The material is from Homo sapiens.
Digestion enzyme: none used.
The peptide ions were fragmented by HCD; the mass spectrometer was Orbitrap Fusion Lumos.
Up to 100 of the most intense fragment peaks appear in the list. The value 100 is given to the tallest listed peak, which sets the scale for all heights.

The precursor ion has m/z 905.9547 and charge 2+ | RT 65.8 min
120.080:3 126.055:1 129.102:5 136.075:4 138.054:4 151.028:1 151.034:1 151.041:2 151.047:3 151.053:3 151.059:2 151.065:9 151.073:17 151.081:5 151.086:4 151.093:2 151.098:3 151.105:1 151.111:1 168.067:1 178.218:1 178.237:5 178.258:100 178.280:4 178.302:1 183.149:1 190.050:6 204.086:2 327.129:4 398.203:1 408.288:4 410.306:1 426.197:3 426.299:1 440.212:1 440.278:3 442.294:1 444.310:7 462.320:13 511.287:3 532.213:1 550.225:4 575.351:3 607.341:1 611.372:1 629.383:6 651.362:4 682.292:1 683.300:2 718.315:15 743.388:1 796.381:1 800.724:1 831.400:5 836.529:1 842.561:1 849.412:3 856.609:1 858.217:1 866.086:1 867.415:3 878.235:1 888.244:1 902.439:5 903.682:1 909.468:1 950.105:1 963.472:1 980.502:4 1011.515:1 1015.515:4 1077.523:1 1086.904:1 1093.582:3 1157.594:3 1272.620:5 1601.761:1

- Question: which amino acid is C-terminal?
  Glycine [G].

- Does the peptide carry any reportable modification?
  No, none.

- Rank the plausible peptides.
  {"IPDNVDAALALPAHSYSG": "99%"}

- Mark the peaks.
  m/z 136.075: Y immonium
m/z 183.149: a2
m/z 440.212: b4
m/z 532.213: y5-H2O
m/z 550.225: y5
m/z 718.315: y7
m/z 743.388: b15++
m/z 796.381: b8
m/z 831.400: y8
m/z 849.412: y17++
m/z 902.439: y9
m/z 909.468: b9
m/z 963.472: b10-NH3
m/z 980.502: b10
m/z 1015.515: y10
m/z 1093.582: b11
m/z 1157.594: y12
m/z 1272.620: y13

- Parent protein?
  Vitronectin (VTN, P04004), residues 250 to 267.